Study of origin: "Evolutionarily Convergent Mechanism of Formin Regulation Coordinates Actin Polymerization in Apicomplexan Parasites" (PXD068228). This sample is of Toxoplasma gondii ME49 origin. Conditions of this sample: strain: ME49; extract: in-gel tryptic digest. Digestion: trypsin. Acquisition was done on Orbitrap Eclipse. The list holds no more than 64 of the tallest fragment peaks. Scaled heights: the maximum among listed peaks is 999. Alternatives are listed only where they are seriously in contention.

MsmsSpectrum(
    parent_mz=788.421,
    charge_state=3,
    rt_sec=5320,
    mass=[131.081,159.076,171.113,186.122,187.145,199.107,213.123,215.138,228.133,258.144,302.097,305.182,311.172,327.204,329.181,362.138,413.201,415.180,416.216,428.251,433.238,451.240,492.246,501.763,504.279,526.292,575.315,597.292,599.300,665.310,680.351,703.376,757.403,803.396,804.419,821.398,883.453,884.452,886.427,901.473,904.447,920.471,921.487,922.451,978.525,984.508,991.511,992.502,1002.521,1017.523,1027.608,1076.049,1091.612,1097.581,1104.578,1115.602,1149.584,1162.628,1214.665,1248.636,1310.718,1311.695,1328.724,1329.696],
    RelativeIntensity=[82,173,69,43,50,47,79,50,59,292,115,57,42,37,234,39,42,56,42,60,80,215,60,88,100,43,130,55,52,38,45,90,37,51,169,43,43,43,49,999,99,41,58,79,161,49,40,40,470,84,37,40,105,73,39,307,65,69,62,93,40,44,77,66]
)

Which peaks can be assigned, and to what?
131.081: a2 | 159.076: b2 | 171.113: int(AV) | 187.145: int(TL-CO) | 199.107: int(TP) | 215.138: int(TL) | 228.133: int(LN) | 258.144: b3 | 305.182: y3 | 311.172: b4-H2O | 327.204: int(LNV) | 329.181: b4 | 416.216: y4-NH3 | 428.251: int(TLNV) | 433.238: y4 | 451.240: y9 2+ | 492.246: b5 | 501.763: y10 2+ | 504.279: y5 | 575.315: y6 | 703.376: y7 | 803.396: b8-H2O | 804.419: y8 | 821.398: b8 | 883.453: y9-H2O | 884.452: y9-NH3 | 901.473: y9 | 904.447: b9-H2O | 922.451: b9 | 984.508: y10-H2O | 1002.521: y10 | 1017.523: b10-H2O | 1097.581: y11-H2O | 1115.602: y11 | 1149.584: b11 | 1214.665: y12 | 1248.636: b12 | 1310.718: y13-H2O | 1311.695: y13-NH3 | 1328.724: y13

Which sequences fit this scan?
{"SAVAYDTLTLNVLTPTQAAQSAK": "99%"}
Further peaks fit a co-eluting peptide: DADLALGQLSSM(+15.99)LVK/2 at m/z 788.92, with 302.097: b3 | 415.180: b4 | 599.300: b6 | 978.525: y9 | 1091.612: y10